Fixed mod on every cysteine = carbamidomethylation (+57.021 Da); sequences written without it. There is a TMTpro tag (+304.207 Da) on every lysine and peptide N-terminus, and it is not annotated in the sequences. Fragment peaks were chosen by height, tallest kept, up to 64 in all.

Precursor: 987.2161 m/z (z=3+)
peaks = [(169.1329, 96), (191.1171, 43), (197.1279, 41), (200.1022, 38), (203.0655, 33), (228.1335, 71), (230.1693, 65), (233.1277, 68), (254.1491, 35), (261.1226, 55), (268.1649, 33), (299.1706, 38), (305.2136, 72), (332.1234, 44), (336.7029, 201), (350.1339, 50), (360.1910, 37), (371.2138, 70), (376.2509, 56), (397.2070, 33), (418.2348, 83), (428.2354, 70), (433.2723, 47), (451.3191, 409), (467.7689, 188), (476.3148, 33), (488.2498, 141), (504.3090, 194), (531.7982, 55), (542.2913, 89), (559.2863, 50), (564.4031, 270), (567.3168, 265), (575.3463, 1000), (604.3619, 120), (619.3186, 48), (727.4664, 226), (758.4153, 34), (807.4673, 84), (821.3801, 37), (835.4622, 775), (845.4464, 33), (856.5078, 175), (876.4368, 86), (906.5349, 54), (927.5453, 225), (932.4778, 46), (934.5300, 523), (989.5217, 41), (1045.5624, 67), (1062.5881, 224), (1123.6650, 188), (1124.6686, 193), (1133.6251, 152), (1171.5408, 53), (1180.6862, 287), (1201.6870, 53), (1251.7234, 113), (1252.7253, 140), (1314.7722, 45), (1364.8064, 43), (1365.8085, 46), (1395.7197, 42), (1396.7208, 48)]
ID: AGAAPYVQAFDSLLAGPVAEYLK (99%)
PTMs: only the fixed ones
Molecular formula: C126[13C]14H217N27[15N]4O38
Calculated mass: 2958.6352 Da
Matched intensity: 79%
Order taken from the database: P5-Y6, F10-D11, S12-L13, P17-V18
Peak labels:
169.1329,internal PV-CO
197.1279,internal PV
200.1022,internal QA
203.0655,internal DS
228.1335,internal VQ
233.1277,internal PY-CO
254.1491,internal GPV
261.1226,internal PY
268.1649,internal PVA
299.1706,internal VQA
305.2136,whole tag
332.1234,internal FDS-H2O
350.1339,internal FDS
360.1910,internal PYV
376.2509,b1
397.2070,internal PVAE
433.2723,b2
451.3191,y1
476.3148,a3
488.2498,internal PYVQ
504.3090,b3
559.2863,internal PYVQA
564.4031,y2
575.3463,b4
727.4664,y3
807.4673,a6
835.4622,b6
856.5078,y4
906.5349,a7
927.5453,y5
934.5300,b7
1045.5624,b8-NH3
1062.5881,b8
1123.6650,y7
1124.6686,y7 iso1
1133.6251,b9
1180.6862,y8
1251.7234,y9
1252.7253,y9 iso1
1364.8064,y10
1365.8085,y10 iso1
1395.7197,b11
1396.7208,b11 iso1

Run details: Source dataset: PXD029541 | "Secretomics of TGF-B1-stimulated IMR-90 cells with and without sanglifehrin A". The sample comes from Homo sapiens. Conditions of this sample: strain: IMR-90; material: lung fibroblast culture supernatant (secretome); method: TMT multiplexed, Orbitrap Fusion Lumos; extract: tryptic peptides. Proteins were cut into peptides with trypsin.